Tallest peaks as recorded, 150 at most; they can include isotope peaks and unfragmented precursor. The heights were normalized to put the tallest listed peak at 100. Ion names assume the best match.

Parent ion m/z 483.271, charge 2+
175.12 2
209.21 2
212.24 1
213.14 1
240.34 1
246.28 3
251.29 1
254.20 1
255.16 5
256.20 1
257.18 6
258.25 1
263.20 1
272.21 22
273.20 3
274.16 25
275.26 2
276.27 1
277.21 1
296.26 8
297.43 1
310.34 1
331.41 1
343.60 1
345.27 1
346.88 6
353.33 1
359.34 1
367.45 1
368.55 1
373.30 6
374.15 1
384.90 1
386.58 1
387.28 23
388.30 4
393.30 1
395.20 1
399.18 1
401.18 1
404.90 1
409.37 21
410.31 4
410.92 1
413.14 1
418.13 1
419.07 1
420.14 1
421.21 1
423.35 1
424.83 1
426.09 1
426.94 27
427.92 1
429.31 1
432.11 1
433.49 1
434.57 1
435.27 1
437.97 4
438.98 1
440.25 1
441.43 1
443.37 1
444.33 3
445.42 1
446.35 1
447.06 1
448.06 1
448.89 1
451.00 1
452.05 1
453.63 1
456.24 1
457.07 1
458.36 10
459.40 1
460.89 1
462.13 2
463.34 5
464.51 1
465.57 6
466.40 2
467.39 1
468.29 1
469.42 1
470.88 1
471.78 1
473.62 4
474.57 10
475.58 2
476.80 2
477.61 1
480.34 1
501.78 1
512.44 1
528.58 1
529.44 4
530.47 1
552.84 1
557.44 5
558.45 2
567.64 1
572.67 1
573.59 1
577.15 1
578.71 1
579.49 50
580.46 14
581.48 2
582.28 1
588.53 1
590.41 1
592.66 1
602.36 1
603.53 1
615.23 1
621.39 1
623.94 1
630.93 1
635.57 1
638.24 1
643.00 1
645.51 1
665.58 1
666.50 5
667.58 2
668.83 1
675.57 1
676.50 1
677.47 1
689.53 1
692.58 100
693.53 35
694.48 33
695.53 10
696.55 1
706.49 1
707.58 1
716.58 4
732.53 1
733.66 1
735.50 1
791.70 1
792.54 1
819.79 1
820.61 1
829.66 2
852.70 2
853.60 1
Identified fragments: {"246.28": "a2", "255.16": "y2-NH3", "257.18": "b2-NH3", "272.21": "y2", "274.16": "b2", "346.88": "y6^2", "387.28": "b3", "388.30": "b3 13C", "409.37": "y3", "410.31": "y3 13C", "426.94": "y7^2", "458.36": "a4", "463.34": "y4-NH3", "464.51": "y4-NH3 13C", "474.57": "precursor-H2O^2", "529.44": "a5", "557.44": "b5", "558.45": "b5 13C", "579.49": "y5", "580.46": "y5 13C", "666.50": "a6", "692.58": "y6", "693.53": "y6 13C", "852.70": "y7", "853.60": "y7 13C"}
Ranking:
  LC(cam)LVAHPR: secure, 99%
Molecular formula: C42H72N14O10S | Theoretical neutral mass: 964.5277 Da | Matched intensity: 69% | Bond coverage: 5 of 7 | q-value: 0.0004 | Observed mass: 964.527 Da

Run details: The sample was taken from Selaginella moellendorffii. Conditions of this sample: run type: fraction series; material: green tissue; extract: native protein extract, size exclusion chromatography; fraction: SEC fraction 30. Cleaved with trypsin. These spectra were measured on Orbitrap Fusion Lumos. Fragments were measured at unit resolution, so match them within 0.5 m/z.